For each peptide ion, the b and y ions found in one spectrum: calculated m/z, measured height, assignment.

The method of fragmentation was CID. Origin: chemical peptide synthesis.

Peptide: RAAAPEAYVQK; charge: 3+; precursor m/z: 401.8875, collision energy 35
138.089	3	y2++
147.113	41	y1+
228.146	27	b2+
234.140	234	b5++
269.155	124	y4++
275.171	48	y2+
298.661	461	b6++
304.674	275	y5++
334.180	523	b7++
369.195	20	y6++
370.220	999	b4+
374.240	266	y3+
415.711	114	b8++
417.721	831	y7++
453.240	7	y8++
465.246	189	b9++
467.272	23	b5+
488.759	129	y9++
524.277	18	y10++
529.275	107	b10++
537.303	500	y4+
596.315	346	b6+
608.340	500	y5+
667.352	137	b7+
737.383	62	y6+
830.416	23	b8+
834.436	7	y7+
929.484	2	b9+

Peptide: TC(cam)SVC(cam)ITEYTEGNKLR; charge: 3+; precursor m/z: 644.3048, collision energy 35
262.086	53	b2+
288.203	5	y2+
294.185	4	y5++
349.118	8	b3+
358.706	2	y6++
409.230	7	y7++
416.298	2	y3+
448.186	7	b4+
490.762	15	y8++
530.341	8	y4+
555.283	13	y9++
587.362	24	y5+
605.807	23	y10++
608.217	146	b5+
662.349	29	y11++
716.405	6	y6+
721.301	2	b6+
742.364	196	y12++
791.898	140	y13++
817.453	6	y7+
822.348	1	b7+
822.356	1	b14++
835.414	999	y14++
915.430	39	y15++
951.391	4	b8+
980.516	10	y8+
1109.559	1	y9+
1114.454	1	b9+
1210.606	3	y10+
1215.502	1	b10+
1323.690	1	y11+
1401.566	1	b12+
1483.721	1	y12+

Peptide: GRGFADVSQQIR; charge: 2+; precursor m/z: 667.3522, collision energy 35
214.130	34	b2+
271.151	20	b3+
288.203	19	y2+
302.646	2	b6++
352.180	5	b7++
395.696	12	b8++
416.262	28	y3+
418.220	11	b4+
423.227	3	y7++
459.725	9	b9++
489.257	35	b5+
523.754	14	b10++
532.280	35	y9++
544.320	39	y4+
580.296	12	b11++
604.284	956	b6+
631.352	163	y5+
638.841	23	y11++
703.352	80	b7+
730.421	999	y6+
790.384	43	b8+
845.448	135	y7+
916.485	125	y8+
918.443	70	b9+
1046.501	86	b10+
1063.553	40	y9+
1120.575	214	y10+
1159.585	106	b11+

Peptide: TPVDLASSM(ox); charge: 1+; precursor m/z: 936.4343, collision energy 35
298.176	33	b3+
340.117	56	y3+
411.154	88	y4+
413.203	208	b4+
524.238	180	y5+
526.287	495	b5+
597.324	999	b6+
639.265	266	y6+
684.356	382	b7+
738.334	64	y7+
771.388	320	b8+
835.387	67	y8+